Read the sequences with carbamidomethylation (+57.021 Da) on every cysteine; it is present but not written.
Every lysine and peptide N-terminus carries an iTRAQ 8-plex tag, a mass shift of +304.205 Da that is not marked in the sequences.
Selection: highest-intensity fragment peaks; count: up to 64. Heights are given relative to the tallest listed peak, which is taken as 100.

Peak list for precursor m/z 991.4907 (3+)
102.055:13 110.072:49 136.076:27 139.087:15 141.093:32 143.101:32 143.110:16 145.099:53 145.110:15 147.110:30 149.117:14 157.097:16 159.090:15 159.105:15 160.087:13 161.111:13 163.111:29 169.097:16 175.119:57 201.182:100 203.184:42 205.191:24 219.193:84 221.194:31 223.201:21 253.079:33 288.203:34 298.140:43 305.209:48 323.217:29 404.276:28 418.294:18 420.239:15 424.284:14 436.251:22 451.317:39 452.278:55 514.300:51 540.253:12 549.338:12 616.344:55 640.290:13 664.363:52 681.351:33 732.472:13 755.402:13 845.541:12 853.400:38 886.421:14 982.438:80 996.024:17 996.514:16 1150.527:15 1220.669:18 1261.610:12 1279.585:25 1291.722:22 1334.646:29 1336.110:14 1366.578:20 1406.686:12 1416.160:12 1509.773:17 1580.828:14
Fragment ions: 175.119 is y1, 288.203 is y2, 514.300 is y4, 1220.669 is y7, 1291.722 is y8, 1509.773 is y10, 755.402 is y10++, 1580.828 is y11, 996.024 is y15++, 452.278 is b1, 681.351 is b4, 853.400 is b6, 982.438 is b7, 1150.527 is b9, 1279.585 is b10, 1334.646 is b20-NH3++, 424.284 is a1, 298.140 is internal-EPA, 102.055 is immonium E
Peptide candidates:
* FGGDGDEPAELASMANCKPELR (0.99)
Mods: only the fixed ones
Error: -4.3 ppm
Bond coverage: 13 of 21
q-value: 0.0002
Source protein: Vascular endothelial growth factor 2 (VEGF2, A0A0S1LII1)
Stretches of unproven order: G2-D4, G5-D6, P8-A9, S13-M14, N16-K18, P19-E20

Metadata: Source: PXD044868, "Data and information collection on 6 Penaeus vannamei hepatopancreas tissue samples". Sample source (organism): Penaeus vannamei. Sample details: material: hepatopancreas; treatment: white spot syndrome virus infection; time: 12 h post infection. Proteolysis: trypsin. MS/MS acquired on Q Exactive HF.